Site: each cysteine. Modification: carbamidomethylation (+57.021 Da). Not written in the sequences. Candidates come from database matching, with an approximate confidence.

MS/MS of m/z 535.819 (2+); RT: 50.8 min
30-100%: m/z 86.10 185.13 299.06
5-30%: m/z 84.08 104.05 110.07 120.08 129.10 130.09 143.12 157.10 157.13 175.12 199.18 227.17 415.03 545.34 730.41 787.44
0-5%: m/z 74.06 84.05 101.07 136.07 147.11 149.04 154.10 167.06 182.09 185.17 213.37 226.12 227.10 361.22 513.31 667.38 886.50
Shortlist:
#1 LAVGGQAISVR, probability 99%
PTMs: none; Calculated mass: 1069.6244 Da; Explained intensity: 62%; Bond coverage: 6 of 10; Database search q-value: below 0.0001; Observed mass: 1069.623 Da; Residues whose order the peaks leave open: L1-A2, G5-Q6, A7-I8, S9-V10
Explained peaks:
ion	m/z
y1	175.12
y3	361.22
y5	545.34
y7	730.41
y8	787.44
y9	886.50
b2	185.13
a2	157.13
int. VG-28	129.10
int. VG	157.10
Imm-Q-17	84.05
Imm-L/I	86.10
Imm-Q	101.07

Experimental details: The sample is from Microbacterium sp. LEw-1055. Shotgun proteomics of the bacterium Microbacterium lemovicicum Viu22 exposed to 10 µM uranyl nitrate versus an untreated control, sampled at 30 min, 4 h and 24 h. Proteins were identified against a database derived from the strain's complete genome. Conditions of this sample: strain: Viu22. Protease used: trypsin. Instrument used: Q Exactive HF.